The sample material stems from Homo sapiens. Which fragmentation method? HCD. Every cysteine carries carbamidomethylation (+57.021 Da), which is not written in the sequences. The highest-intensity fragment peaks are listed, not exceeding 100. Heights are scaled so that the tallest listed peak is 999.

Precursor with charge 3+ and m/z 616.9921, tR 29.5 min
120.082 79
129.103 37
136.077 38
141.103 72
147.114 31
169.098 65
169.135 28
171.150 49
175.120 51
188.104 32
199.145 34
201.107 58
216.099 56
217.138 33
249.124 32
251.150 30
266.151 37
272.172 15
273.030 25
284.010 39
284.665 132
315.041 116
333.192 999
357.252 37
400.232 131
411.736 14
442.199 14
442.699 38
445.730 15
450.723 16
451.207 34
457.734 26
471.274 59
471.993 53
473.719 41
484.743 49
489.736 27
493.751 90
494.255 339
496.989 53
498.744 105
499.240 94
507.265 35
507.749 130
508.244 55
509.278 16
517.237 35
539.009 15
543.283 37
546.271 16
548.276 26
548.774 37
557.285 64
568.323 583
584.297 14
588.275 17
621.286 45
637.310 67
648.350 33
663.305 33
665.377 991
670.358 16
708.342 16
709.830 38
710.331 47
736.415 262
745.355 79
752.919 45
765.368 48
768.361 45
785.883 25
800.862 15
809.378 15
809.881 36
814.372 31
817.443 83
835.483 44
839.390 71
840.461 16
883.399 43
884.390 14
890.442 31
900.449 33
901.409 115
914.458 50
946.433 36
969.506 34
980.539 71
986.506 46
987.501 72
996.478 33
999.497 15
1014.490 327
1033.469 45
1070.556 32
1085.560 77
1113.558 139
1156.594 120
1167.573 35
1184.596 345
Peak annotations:
int AP-CO: 141.10
int AP: 169.10
y1: 175.12
a2: 188.10
b2: 216.10
int APP: 266.15
y6++: 284.67
y7++: 333.19
y4: 400.23
b8-H2O++: 442.20
b8++: 451.21
y5: 471.27
b9-H2O++: 498.74
b9-NH3++: 499.24
b9++: 507.75
b10-H2O++: 548.28
b10-NH3++: 548.77
b10++: 557.29
y6: 568.32
b5: 588.28
y7-NH3: 648.35
y7: 665.38
y8: 736.42
y15++: 752.92
b7: 814.37
y16++: 817.44
y9: 835.48
b8-H2O: 883.40
b8: 901.41
b9-H2O: 996.48
b9: 1014.49
a10: 1085.56
b10: 1113.56
a11: 1156.59
b11-NH3: 1167.57
b11: 1184.60
Assignment: NTESRPESLVAPPAPAGR (0.99)
Monoisotopic mass: 1847.9490 Da; Precursor error: +3.0 ppm; Matched intensity: 66%; Cleavages seen: 12 of 17; Source protein: Photoreceptor-specific nuclear receptor (NR2E3, Q9Y5X4); Position in protein: 138-155; Stretches of unproven order: N1-T2, S4-R5, P6-E7, P15-G17